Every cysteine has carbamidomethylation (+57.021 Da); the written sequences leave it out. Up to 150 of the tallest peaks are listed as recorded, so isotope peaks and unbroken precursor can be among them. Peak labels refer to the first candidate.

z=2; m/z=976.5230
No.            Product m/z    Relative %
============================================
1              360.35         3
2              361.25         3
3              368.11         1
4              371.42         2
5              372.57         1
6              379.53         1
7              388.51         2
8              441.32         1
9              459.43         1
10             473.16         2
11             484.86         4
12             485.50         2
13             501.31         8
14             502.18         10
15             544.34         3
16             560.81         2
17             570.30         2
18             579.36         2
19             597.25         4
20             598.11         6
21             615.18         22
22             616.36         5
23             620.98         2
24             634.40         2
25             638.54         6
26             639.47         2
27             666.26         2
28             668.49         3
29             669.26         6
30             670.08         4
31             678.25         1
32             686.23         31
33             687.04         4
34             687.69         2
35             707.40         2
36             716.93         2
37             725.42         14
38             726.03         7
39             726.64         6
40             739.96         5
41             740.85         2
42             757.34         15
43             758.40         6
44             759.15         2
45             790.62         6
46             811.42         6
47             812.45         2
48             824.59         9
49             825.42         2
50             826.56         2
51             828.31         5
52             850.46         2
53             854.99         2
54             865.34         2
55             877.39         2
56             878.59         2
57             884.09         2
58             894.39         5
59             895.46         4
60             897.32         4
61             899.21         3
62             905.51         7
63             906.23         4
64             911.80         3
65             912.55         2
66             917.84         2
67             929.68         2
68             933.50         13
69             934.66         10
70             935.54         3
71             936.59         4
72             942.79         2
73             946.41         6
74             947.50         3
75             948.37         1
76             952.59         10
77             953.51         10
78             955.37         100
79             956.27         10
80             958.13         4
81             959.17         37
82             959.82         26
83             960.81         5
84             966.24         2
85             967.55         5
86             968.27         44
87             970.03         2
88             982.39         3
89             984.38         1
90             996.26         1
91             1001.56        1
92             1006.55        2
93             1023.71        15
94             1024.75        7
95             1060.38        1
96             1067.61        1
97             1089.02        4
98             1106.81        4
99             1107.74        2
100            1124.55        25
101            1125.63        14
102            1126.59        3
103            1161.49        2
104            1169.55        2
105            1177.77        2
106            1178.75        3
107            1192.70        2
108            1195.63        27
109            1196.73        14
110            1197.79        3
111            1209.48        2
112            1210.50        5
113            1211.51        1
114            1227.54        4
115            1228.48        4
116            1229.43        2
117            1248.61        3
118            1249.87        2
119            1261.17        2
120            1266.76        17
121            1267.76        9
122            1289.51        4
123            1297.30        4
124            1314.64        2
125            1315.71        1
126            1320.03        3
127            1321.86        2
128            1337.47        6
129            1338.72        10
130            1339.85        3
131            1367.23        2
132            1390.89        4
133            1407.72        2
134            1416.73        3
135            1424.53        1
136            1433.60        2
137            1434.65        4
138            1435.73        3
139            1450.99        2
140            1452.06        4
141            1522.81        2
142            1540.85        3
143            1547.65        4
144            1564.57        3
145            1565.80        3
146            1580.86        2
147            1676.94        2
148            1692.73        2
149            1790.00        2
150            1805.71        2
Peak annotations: no assignments
Proposed sequence: unassigned
Precursor neutral mass: 1951.031 Da

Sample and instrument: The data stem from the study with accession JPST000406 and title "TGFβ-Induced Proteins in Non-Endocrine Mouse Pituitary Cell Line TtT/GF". Sample source (organism): Mus musculus. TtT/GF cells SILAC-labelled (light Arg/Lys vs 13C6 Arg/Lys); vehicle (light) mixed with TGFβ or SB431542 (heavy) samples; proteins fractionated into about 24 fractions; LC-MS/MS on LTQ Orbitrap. Experimental condition: strain: TtT/GF; material: cultured cells; silac mix: vehicle (light) and TGFβ (heavy); fraction: fraction 4. The protein sample was treated with trypsin for digestion. The peptides were measured on LTQ Orbitrap. Expect fragment mass errors of up to 0.5 m/z.